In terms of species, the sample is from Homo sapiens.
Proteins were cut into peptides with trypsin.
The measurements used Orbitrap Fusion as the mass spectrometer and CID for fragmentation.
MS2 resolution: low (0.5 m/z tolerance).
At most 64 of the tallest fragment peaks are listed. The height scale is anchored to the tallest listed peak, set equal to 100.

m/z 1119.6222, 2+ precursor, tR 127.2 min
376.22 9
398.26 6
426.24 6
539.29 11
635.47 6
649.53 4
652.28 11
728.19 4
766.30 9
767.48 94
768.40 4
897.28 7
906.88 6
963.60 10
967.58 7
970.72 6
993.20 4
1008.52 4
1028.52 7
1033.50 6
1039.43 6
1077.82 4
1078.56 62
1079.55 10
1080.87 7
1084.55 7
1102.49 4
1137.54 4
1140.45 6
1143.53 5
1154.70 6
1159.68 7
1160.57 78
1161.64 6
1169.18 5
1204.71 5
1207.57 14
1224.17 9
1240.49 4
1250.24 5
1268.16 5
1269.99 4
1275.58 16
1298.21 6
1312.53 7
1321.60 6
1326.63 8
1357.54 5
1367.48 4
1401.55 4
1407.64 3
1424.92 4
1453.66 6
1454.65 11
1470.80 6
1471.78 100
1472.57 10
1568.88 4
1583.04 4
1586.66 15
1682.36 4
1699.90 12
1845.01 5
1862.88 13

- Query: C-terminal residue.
  Residue: lysine (K).

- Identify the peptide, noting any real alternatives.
  [TMT6plex]-PVILDPVDPTNNVSGDK[TMT6plex] (99%)

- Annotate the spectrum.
    1471.78 y12
  767.48 b5
  1160.57 y9
  1078.56 b8
  1275.58 y10
  1586.66 y13
  1862.88 b16
  1699.90 y14
  1454.65 y12-17
  652.28 b4
  539.29 b3
  963.60 b7
  1079.55 b8 13C
  376.22 y1
  426.24 b2
  1453.66 y12-18
  398.26 a2
  906.88 y15(2+)
  1161.64 y9 13C
  1143.53 y9-17
  1357.54 y11-17
  1845.01 b16-18
  768.40 b5 13C

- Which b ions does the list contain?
  b2, b3, b4, b5, b7, b8 and b16.

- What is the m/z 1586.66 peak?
  m/z 1586.66 is due to y13, that is, the last 13 residues (DPVDPTNNVSGDK), charge 1+.

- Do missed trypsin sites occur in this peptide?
  None.